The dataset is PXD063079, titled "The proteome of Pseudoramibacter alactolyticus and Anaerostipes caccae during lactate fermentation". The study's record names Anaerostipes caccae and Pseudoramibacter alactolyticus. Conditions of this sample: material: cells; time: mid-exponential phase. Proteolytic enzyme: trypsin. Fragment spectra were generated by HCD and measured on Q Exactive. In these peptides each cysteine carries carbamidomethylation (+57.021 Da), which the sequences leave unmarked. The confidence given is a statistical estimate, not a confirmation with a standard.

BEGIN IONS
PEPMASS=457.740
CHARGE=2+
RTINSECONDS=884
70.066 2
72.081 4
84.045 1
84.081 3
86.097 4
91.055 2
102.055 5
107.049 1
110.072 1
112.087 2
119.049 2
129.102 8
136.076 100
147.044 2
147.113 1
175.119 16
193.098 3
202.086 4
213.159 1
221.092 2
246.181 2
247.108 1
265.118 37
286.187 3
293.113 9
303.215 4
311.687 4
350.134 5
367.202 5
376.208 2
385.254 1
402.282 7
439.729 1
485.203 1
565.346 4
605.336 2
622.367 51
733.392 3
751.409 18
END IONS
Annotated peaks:
y1+: 175.119
y2+: 303.215
y3+: 402.282
y4+: 565.346
y5+: 622.367
y5++: 311.687
y6+: 751.409
y6++: 376.208
b2+: 293.113
b3+: 350.134
y2-NH3+: 286.187
y3-NH3+: 385.254
y5-NH3+: 605.336
y6-H2O+: 733.392
y6-H2O++: 367.202
a2+: 265.118
internal GY-CO: 193.098
internal GY: 221.092
imm(V): 72.081
imm(E-H2O): 84.045
imm(K-NH3): 84.081
imm(E): 102.055
imm(R-NH3): 112.087
imm(Y): 136.076
Proposed peptide: YEGYVKR
Certainty: 0.99
Close rivals: none in contention
Chemical formula: C42H63N11O12; Calculated monoisotopic mass: 913.4658 Da; Matched intensity: 89%; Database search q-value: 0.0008; Protein match: Pyruvate:ferredoxin oxidoreductase (nifJ, E6MEU9); Position in protein: 1167-1173